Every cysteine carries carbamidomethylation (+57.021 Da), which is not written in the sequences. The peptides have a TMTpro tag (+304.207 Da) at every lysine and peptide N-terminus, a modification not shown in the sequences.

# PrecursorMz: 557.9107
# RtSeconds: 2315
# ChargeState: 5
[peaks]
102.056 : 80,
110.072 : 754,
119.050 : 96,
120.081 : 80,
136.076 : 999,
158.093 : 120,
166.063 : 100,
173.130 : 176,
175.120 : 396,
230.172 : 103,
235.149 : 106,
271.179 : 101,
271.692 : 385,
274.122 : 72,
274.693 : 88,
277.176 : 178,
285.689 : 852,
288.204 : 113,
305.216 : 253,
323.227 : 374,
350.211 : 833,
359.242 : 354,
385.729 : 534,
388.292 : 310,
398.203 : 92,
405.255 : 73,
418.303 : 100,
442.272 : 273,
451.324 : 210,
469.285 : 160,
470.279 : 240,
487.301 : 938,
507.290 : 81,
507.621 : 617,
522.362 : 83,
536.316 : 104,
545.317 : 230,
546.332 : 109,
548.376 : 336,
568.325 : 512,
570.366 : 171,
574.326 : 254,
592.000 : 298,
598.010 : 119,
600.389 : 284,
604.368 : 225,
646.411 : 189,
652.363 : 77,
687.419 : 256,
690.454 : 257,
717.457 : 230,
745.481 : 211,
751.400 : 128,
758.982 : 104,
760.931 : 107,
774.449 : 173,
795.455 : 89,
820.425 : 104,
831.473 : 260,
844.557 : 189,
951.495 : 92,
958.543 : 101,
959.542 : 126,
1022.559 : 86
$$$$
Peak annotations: 102.06: Imm-E, 110.07: Imm-H, 136.08: Imm-Y, 158.09: y1-NH3, 175.12: y1, 271.18: y2-NH3, 288.20: y2, 305.22: cleaved tag, 359.24: y3, 469.29: b7+++, 470.28: y4-NH3, 487.30: y4, 507.62: b8+++, 545.32: b9+++, 574.33: b10+++, 598.01: b11+++, 600.39: y5, 652.36: b12+++, 687.42: y6, 760.93: b8++, 774.45: y7, 831.47: y8
Match: KHEALMSDLSAYGSSIQALR, probability 0.98
Modified residues: only the fixed ones | Molecular formula: C109[13C]14H203N29[15N]4O37S | From protein: Spectrin alpha chain, non-erythrocytic 1 (Sptan1, P16546) | Protein's organism: Mus musculus

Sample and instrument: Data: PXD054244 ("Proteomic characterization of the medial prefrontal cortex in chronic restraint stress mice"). Sample from Mus musculus. Sample details: material: medial prefrontal cortex. The enzyme used for digestion was trypsin. Data acquired on Orbitrap Fusion Lumos.